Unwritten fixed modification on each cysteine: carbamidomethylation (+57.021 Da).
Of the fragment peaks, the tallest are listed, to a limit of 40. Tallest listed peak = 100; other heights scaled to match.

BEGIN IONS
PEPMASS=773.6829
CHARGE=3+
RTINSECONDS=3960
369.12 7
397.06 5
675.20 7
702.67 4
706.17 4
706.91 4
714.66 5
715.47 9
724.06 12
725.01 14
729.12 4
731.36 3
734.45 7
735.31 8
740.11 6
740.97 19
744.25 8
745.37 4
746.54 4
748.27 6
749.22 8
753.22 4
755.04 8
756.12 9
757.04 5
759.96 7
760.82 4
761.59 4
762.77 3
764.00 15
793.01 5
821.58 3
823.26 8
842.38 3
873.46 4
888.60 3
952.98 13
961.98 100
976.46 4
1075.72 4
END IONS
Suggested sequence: (pyro)-QADVPAAVTDAAATT(ph)PAAEDAATK
Match probability: 25%
Close rivals: (pyro)-QADVPAAVT(ph)DAAATTPAAEDAATK (confidence 20%); (pyro)-QADVPAAVTDAAAT(ph)TPAAEDAATK (confidence 10%); something else (confidence 45%)
Observed mass: 2318.027 Da
Peak labels (first sequence): 397.06 b4, 724.06 b15²⁺, 735.31 b8, 740.97 p-H3PO4³⁺, 744.25 y16-H3PO4²⁺, 793.01 y16²⁺, 842.38 y17²⁺, 873.46 y9, 952.98 y20-H2O²⁺, 961.98 y20²⁺

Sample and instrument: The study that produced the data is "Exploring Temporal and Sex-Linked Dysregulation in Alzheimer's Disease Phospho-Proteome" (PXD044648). The sample material stems from Mus musculus. Conditions of this sample: material: hippocampus; time: 9 months of age; extract: TiO2-enriched phosphopeptides. The proteins were cleaved with trypsin. Instrument and fragmentation method: LTQ Orbitrap Elite, CID. Expect fragment mass errors of up to 0.5 m/z.